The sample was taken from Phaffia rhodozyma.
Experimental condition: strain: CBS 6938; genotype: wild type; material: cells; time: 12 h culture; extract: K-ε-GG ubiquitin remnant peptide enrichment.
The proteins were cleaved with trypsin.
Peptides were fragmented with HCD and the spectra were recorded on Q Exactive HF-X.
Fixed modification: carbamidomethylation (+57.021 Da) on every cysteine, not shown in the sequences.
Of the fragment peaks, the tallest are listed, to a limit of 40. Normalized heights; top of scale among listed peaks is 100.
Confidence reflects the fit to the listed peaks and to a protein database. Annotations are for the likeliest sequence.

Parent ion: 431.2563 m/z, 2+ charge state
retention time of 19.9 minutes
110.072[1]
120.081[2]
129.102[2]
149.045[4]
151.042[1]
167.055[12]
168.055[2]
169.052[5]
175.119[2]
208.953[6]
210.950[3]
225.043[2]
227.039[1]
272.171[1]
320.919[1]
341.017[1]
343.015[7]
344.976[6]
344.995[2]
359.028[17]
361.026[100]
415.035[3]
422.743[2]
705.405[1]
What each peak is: {"imm F": 120.081, "y1": 175.119, "precursor-NH3 2+": 422.743, "y6": 705.405}
Rank 1: RFVQVGR
Match confidence: fairly high, 90%
Error: -0.0 ppm | Bonds covered: 2 of 6 | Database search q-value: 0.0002 | Protein: Ribosomal protein (A0A0F7SLH7) | Protein's organism: Phaffia rhodozyma | Measured neutral mass: 860.498 Da